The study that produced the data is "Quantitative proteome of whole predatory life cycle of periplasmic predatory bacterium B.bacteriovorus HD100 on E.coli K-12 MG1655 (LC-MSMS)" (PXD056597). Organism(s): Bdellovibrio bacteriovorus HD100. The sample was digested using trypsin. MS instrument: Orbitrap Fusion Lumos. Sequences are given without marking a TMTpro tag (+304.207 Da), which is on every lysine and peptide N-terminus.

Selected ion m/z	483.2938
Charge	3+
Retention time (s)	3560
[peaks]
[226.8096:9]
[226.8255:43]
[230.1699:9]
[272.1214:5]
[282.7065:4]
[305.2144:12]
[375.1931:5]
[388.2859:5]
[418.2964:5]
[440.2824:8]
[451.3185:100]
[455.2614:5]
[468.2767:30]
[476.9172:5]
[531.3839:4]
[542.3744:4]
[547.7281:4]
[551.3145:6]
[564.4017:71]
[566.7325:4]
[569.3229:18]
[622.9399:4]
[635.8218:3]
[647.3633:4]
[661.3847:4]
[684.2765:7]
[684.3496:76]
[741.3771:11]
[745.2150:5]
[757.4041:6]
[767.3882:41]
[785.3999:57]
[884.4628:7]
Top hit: YTDTVLK - firm
Formula: C54[13C]14H112N10[15N]4O19
Theoretical neutral mass: 1446.8579 Da
Matched intensity: 74%
Bonds covered: 6 of 6
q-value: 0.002
From protein: histidine kinase (ntrY, Q6MIW0)
Location: 388-394
Protein's organism: Bdellovibrio bacteriovorus
What each peak is: y(1) 451.3185; y(2) 564.4017; y(2)++ 282.7065; b(1) 468.2767; b(2) 569.3229; b(3) 684.3496; b(4) 785.3999; b(5) 884.4628; b(2)-H2O 551.3145; b(4)-H2O 767.3882; a(4) 757.4041; intact tag 305.2144